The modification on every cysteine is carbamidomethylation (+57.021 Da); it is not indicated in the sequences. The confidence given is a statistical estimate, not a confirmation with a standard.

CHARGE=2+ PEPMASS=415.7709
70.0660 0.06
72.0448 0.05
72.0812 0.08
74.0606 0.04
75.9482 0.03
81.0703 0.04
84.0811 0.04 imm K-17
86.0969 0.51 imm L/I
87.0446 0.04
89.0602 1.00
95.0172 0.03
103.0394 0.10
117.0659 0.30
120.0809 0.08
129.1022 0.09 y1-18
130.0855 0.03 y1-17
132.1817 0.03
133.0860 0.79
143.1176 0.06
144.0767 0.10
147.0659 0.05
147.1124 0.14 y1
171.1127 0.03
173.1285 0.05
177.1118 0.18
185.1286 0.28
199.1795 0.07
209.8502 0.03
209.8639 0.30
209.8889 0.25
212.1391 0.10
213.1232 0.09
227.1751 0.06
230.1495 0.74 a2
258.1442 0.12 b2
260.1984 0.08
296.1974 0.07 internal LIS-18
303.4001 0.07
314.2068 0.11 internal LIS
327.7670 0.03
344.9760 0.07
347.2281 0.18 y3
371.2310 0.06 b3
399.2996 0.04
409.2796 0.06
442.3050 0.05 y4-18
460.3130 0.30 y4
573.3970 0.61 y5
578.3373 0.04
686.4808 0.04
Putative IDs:
- KQ[Deamidated]LLISK	secure, 98%
Mods: deamidation on Q2 | Explained intensity: 39% | Precursor neutral mass: 829.527 Da | Stretches of unproven order: K1-Q2, I5-S6

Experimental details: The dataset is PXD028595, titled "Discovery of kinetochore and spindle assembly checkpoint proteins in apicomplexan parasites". Sample origin: Plasmodium berghei anka. Sample details: strain: ANKA; extract: immunoprecipitation (on-bead digest). Instrument for these spectra: Q Exactive HF.